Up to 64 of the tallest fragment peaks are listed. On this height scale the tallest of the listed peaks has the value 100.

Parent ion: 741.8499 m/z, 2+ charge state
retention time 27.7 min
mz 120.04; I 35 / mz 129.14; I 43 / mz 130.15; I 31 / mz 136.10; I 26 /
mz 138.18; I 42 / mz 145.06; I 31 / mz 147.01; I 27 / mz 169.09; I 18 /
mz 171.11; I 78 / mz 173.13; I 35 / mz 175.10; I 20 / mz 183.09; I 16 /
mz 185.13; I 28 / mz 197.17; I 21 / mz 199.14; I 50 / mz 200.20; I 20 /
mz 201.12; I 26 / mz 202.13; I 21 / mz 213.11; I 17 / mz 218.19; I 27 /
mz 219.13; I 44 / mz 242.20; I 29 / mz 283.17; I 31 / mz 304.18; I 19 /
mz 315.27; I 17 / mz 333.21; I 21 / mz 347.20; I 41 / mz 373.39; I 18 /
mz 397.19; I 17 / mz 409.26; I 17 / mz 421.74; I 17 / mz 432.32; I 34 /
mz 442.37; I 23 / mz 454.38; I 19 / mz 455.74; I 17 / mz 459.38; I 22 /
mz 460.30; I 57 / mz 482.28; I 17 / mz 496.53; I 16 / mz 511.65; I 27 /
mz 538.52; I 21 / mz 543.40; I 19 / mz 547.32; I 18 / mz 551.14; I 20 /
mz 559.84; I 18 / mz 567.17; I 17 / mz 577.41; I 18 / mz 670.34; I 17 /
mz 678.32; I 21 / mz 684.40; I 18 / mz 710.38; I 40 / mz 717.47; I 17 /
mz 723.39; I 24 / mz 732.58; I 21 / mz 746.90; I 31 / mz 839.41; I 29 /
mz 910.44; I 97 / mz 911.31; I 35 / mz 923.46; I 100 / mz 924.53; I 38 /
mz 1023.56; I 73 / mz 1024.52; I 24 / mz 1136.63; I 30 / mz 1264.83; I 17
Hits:
1. AM[Oxidation]QLIAEYEGEGR - 99%
Modified residues: oxidation on M2
Molecular formula: C62H99N17O23S
Monoisotopic mass: 1481.6820 Da
Observed mass: 1481.685 Da
Order not shown by the fragments: A1-M2, E9-G12
Ions assigned:
mz 120.04; I 35; ann unassigned / mz 129.14; I 43; ann unassigned / mz 130.15; I 31; ann unassigned / mz 136.10; I 26; ann imm(Y) /
mz 138.18; I 42; ann unassigned / mz 145.06; I 31; ann unassigned / mz 147.01; I 27; ann unassigned / mz 169.09; I 18; ann unassigned /
mz 171.11; I 78; ann unassigned / mz 173.13; I 35; ann unassigned / mz 175.10; I 20; ann y1 / mz 183.09; I 16; ann unassigned /
mz 185.13; I 28; ann unassigned / mz 197.17; I 21; ann unassigned / mz 199.14; I 50; ann unassigned / mz 200.20; I 20; ann unassigned /
mz 201.12; I 26; ann b2-H2O / mz 202.13; I 21; ann unassigned / mz 213.11; I 17; ann unassigned / mz 218.19; I 27; ann unassigned /
mz 219.13; I 44; ann b2 / mz 242.20; I 29; ann unassigned / mz 283.17; I 31; ann unassigned / mz 304.18; I 19; ann unassigned /
mz 315.27; I 17; ann unassigned / mz 333.21; I 21; ann unassigned / mz 347.20; I 41; ann b3 / mz 373.39; I 18; ann unassigned /
mz 397.19; I 17; ann unassigned / mz 409.26; I 17; ann unassigned / mz 421.74; I 17; ann unassigned / mz 432.32; I 34; ann a4 /
mz 442.37; I 23; ann b4-H2O / mz 454.38; I 19; ann unassigned / mz 455.74; I 17; ann y8++ / mz 459.38; I 22; ann unassigned /
mz 460.30; I 57; ann b4 / mz 482.28; I 17; ann unassigned / mz 496.53; I 16; ann unassigned / mz 511.65; I 27; ann unassigned /
mz 538.52; I 21; ann unassigned / mz 543.40; I 19; ann unassigned / mz 547.32; I 18; ann y5 / mz 551.14; I 20; ann unassigned /
mz 559.84; I 18; ann unassigned / mz 567.17; I 17; ann unassigned / mz 577.41; I 18; ann unassigned / mz 670.34; I 17; ann unassigned /
mz 678.32; I 21; ann unassigned / mz 684.40; I 18; ann unassigned / mz 710.38; I 40; ann y6 / mz 717.47; I 17; ann unassigned /
mz 723.39; I 24; ann unassigned / mz 732.58; I 21; ann unassigned / mz 746.90; I 31; ann unassigned / mz 839.41; I 29; ann y7 /
mz 910.44; I 97; ann y8 / mz 911.31; I 35; ann y8 iso1 / mz 923.46; I 100; ann unassigned / mz 924.53; I 38; ann unassigned /
mz 1023.56; I 73; ann y9 / mz 1024.52; I 24; ann y9 iso1 / mz 1136.63; I 30; ann y10 / mz 1264.83; I 17; ann unassigned

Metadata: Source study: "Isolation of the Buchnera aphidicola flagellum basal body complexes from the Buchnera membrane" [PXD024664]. Organism: Buchnera aphidicola str. APS (Acyrthosiphon pisum). Experimental condition: strain: APS (symbiont of Acyrthosiphon pisum); material: Buchnera cells isolated from pea aphids; host: Acyrthosiphon pisum line LSR1, 4th instar. Proteins were digested with trypsin. Mass spectrometer: Orbitrap Fusion. Low-resolution MS/MS; allow 0.5 m/z on fragment masses.